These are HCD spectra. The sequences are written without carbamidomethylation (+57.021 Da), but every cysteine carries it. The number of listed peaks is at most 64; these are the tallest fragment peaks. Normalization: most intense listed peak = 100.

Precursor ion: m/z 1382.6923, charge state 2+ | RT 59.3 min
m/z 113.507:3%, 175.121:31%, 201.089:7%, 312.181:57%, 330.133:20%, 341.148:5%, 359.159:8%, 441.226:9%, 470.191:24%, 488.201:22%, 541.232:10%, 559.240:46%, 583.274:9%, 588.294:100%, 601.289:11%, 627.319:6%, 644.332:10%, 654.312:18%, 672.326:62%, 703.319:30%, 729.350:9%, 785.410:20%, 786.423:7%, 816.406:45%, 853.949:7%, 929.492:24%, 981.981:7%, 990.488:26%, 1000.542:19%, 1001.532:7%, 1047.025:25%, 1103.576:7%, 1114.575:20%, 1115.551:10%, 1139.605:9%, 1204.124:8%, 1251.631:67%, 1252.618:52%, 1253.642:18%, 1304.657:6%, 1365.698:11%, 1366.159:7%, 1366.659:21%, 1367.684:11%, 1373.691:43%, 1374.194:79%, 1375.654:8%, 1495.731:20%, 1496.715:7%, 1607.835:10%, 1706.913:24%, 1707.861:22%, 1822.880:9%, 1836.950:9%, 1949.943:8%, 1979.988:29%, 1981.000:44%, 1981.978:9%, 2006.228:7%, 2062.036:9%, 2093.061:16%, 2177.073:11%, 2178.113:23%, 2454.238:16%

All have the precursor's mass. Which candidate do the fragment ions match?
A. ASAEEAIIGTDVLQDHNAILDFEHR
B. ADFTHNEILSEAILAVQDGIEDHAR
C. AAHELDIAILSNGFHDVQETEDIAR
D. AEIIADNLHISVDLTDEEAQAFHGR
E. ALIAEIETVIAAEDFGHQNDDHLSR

Candidate A, ASAEEAIIGTDVLQDHNAILDFEHR. Matches among the b and y ions: 22 for A, 2 for B, 1 for C, 2 for D and 2 for E.

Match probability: 99%
Matched peaks: 175.121 -> y1; 312.181 -> y2; 441.226 -> y3; 588.294 -> y4; 703.319 -> y5; 816.406 -> y6; 929.492 -> y7; 1114.575 -> y9; 1251.631 -> y10; 1366.659 -> y11; 853.949 -> y14²⁺; 1979.988 -> y17; 990.488 -> y17²⁺; 2093.061 -> y18; 1047.025 -> y18²⁺; 1103.576 -> y19²⁺; 359.159 -> b4; 488.201 -> b5; 559.240 -> b6; 672.326 -> b7; 785.410 -> b8; 2177.073 -> b21; 981.981 -> y17-NH3²⁺; 341.148 -> b4-H2O; 470.191 -> b5-H2O; 541.232 -> b6-H2O; 654.312 -> b7-H2O; 1495.731 -> b15-H2O; 1496.715 -> b15-NH3; 644.332 -> a7; 1373.691 -> precursor-H2O²⁺; 201.089 -> int AE; 330.133 -> int AEE; 1374.194 -> precursor-H2O²⁺+i; 1981.000 -> y17+i